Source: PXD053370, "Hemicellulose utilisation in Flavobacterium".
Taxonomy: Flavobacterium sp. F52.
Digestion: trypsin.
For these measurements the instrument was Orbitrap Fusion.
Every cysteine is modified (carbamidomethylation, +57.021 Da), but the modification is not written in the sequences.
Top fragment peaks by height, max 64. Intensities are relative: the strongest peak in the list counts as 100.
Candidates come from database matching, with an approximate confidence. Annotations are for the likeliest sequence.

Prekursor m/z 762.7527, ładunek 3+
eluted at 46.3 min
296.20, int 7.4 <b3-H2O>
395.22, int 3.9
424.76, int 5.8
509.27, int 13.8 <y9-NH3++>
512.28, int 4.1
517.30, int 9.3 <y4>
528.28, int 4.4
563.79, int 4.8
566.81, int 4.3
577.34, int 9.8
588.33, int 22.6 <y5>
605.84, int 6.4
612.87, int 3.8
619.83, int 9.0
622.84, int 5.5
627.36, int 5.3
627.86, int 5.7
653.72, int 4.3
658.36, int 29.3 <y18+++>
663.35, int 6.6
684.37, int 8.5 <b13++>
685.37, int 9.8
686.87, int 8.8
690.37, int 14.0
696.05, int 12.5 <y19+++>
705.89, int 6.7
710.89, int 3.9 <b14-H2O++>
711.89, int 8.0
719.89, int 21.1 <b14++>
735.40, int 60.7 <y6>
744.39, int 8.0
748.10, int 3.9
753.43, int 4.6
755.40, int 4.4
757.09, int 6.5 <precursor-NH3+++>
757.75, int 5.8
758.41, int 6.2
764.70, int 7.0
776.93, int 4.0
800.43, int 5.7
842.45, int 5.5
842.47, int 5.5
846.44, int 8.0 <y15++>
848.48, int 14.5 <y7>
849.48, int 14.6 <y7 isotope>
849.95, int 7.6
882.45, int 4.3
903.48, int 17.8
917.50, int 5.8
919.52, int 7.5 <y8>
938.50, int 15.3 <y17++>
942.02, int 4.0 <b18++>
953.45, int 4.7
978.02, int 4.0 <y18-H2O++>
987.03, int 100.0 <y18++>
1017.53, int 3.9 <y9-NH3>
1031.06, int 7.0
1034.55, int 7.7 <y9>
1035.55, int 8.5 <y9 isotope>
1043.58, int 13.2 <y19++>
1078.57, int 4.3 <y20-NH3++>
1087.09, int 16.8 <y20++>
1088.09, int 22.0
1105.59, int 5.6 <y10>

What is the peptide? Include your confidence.
ISLPALTEKDIADAIFAIEQK
Chance of being right: 99%
Also possible: n/a